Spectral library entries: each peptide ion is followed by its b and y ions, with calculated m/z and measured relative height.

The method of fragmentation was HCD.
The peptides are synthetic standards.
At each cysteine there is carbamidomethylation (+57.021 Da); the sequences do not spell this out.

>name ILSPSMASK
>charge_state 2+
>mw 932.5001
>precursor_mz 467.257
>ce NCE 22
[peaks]
707.339 [1.000] y7
227.175 [0.363] b2
620.307 [0.213] y6
820.423 [0.132] y8
314.207 [0.093] b3
354.173 [0.089] y7^2
310.657 [0.027] y6^2
523.254 [0.018] y5
305.182 [0.008] y3
410.715 [0.007] y8^2
234.145 [0.005] y2
147.113 [0.005] y1
436.222 [0.003] y4
//

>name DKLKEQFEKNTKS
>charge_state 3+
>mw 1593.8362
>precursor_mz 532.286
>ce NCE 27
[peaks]
676.364 [1.000] y11^2
619.822 [0.424] y10^2
244.129 [0.259] b2
745.404 [0.166] b12^2
681.357 [0.148] b11^2
357.213 [0.133] b3
577.330 [0.127] y5
106.050 [0.115] y1
555.775 [0.102] y9^2
706.373 [0.087] y6
234.145 [0.082] y2
449.235 [0.082] y4
573.811 [0.081] b9^2
509.764 [0.077] b8^2
445.243 [0.071] b7^2
630.833 [0.064] b10^2
427.224 [0.061] y7^2
853.441 [0.048] y7
614.351 [0.044] b5
1018.520 [0.042] b8
371.708 [0.037] b6^2
289.169 [0.036] y5^2
742.409 [0.032] b6
335.193 [0.024] y3
//

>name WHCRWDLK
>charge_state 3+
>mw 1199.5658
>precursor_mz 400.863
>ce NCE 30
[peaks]
260.197 [1.000] y2
147.113 [0.839] y1
507.751 [0.732] y7^2
471.195 [0.374] b6^2
324.146 [0.325] b2
439.221 [0.176] y6^2
527.737 [0.158] b7^2
877.435 [0.150] y6
413.682 [0.054] b5^2
941.384 [0.051] b6
375.224 [0.039] y3
717.404 [0.030] y5
320.642 [0.028] b4^2
561.303 [0.026] y4
484.176 [0.021] b3
//

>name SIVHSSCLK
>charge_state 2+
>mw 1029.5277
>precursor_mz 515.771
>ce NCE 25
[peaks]
415.713 [1.000] y7^2
366.179 [0.596] y6^2
731.350 [0.569] y6
594.292 [0.442] y5
201.123 [0.402] b2
830.419 [0.396] y7
507.260 [0.166] y4
437.251 [0.145] b4
300.192 [0.090] b3
147.113 [0.087] y1
884.429 [0.082] b8
472.255 [0.064] y8^2
771.345 [0.054] b7
524.283 [0.044] b5
260.197 [0.024] y2
420.228 [0.017] y3
611.315 [0.008] b6
//

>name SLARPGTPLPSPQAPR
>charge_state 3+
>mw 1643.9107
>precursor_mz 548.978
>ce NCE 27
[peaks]
752.405 [1.000] y7
893.520 [0.514] b9
376.706 [0.442] y7^2
390.722 [0.404] b8^2
568.320 [0.294] y5
683.383 [0.272] b7
284.664 [0.256] y5^2
655.352 [0.103] y6
447.264 [0.098] b9^2
722.905 [0.079] y14^2
342.195 [0.046] b7^2
201.123 [0.044] b2
495.790 [0.030] b10^2
471.267 [0.025] y4
343.209 [0.023] y3
428.262 [0.023] b4
1077.605 [0.022] b11
328.180 [0.020] y6^2
539.306 [0.019] b11^2
175.119 [0.015] y1
525.314 [0.014] b5
272.172 [0.014] y2
481.775 [0.013] y9^2
687.380 [0.012] b14^2
687.386 [0.012] y13^2
780.436 [0.008] b8
962.542 [0.007] y9
735.907 [0.005] b15^2
//